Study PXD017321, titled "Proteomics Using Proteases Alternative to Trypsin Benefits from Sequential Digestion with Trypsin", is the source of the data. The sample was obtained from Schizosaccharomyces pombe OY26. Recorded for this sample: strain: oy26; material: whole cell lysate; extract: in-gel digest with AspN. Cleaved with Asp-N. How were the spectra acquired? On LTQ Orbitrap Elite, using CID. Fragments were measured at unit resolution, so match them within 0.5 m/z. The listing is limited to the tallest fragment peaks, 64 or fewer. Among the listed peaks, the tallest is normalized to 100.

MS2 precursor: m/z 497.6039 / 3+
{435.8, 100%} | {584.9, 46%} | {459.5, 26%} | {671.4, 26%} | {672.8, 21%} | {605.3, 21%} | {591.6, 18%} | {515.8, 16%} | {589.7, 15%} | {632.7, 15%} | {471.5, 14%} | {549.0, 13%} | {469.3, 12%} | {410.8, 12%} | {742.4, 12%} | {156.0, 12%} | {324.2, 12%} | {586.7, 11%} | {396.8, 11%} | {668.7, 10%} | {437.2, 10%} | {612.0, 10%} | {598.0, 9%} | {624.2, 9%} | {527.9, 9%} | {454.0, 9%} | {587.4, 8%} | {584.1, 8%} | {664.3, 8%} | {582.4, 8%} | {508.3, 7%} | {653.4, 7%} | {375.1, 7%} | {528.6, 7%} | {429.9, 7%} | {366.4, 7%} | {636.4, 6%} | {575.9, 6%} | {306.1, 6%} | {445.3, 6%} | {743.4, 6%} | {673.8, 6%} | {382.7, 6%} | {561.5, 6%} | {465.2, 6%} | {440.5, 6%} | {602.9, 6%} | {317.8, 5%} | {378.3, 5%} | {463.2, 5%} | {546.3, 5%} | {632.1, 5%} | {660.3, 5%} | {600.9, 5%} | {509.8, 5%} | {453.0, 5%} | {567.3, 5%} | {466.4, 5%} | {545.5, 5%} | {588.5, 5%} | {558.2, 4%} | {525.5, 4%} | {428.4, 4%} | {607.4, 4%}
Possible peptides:
1. DAHLAKLASDSLLH (confidence 99%)
Calculated monoisotopic mass: 1489.7889 Da | Error: +0.7 ppm | Bonds covered: 11 of 13 | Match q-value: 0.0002 | Protein match: 5-aminolevulinate synthase, mitochondrial (hem1, O14092) | Location: 466-479 | Order not shown by the fragments: S9-D10, S11-L12
Labelled peaks: y1 156.0, b3-H2O 306.1, b3 324.2, b8++ 410.8, y8++ 428.4, y12+++ 435.8, b4 437.2, y13+++ 459.5, y4 469.3, b5 508.3, y10++ 527.9, b12++ 612.0, b6 636.4, b13++ 668.7, y6 671.4, y7 742.4, y7 iso1 743.4